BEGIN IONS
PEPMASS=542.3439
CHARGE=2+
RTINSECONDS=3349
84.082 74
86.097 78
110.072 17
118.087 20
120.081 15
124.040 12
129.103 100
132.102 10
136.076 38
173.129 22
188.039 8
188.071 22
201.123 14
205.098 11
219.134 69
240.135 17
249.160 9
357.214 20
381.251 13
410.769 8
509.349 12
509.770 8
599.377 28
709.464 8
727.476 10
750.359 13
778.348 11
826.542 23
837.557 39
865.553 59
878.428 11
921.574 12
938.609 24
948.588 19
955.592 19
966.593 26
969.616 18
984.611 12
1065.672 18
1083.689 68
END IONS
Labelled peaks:
y1	118.087
y2	219.134
y6	599.377
y7	727.476
y8	826.542
y9	955.592
b3	357.214
b8	865.553
b9	966.593
y2-H2O	201.123
y7-H2O	709.464
b2-H2O	240.135
b9-H2O	948.588
a8	837.557
a9	938.609
int(PLGL)	381.251
immonium K-NH3	84.082
immonium L/I	86.097
Peptide: KEVKPLGLTV
Probability: 99%
Monoisotopic mass: 1082.6699 Da
Precursor error: +3.0 ppm
Organism: Homo sapiens
Residues whose order the peaks leave open: P5-L8

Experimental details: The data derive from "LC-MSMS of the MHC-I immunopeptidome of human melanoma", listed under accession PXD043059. The sample was sourced from Homo sapiens. Experimental condition: extract: MHC class I immunoprecipitated peptides. Which protease was used? None; the peptides were measured undigested. Acquired on orbitrap.